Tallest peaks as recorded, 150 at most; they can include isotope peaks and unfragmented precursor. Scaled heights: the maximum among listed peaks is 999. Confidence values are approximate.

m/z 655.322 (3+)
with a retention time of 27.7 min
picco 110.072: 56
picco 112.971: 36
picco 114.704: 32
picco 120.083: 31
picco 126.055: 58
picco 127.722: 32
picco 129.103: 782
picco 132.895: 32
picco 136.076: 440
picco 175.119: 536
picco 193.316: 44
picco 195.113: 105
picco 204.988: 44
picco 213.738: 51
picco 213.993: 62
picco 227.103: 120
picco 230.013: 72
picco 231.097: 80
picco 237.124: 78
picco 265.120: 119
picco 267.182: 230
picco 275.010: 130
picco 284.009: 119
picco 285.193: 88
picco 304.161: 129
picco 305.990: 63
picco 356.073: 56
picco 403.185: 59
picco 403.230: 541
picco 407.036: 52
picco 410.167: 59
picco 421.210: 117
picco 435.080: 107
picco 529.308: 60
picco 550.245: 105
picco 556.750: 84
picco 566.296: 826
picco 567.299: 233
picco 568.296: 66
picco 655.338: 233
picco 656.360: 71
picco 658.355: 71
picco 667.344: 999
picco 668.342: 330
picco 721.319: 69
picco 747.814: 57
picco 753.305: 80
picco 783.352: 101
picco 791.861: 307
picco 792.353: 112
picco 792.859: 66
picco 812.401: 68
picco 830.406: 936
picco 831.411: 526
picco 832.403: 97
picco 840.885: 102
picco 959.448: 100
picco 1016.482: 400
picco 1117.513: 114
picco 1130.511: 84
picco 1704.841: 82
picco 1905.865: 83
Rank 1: [Acetyl]-KKPPPEENGDYTYVER - 0.85; else something unlisted - 0.15
Bond coverage: 6 of 15; From protein: Alpha-ketoglutarate-dependent dioxygenase alkB homolog 3 (ALKBH3, Q96Q83); Protein's organism: Homo sapiens; Neutral mass: 1962.944 Da; Residues whose order the peaks leave open: K1-D10
What each peak is: Y immonium 136.076; y1 175.119; PP internal 195.113; PE internal 227.103; YT-CO internal 237.124; YT internal 265.120; y2 304.161; y3 403.230; PPPE internal 421.210; y9-NH3++ 550.245; y4 566.296; y4 iso1 567.299; y5 667.344; y5 iso1 668.342; y6-H2O 812.401; y6 830.406; y6 iso1 831.411; b10-NH3 1117.513

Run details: The sample was prepared from Homo sapiens. Enzyme: trypsin. Dissociation method: HCD.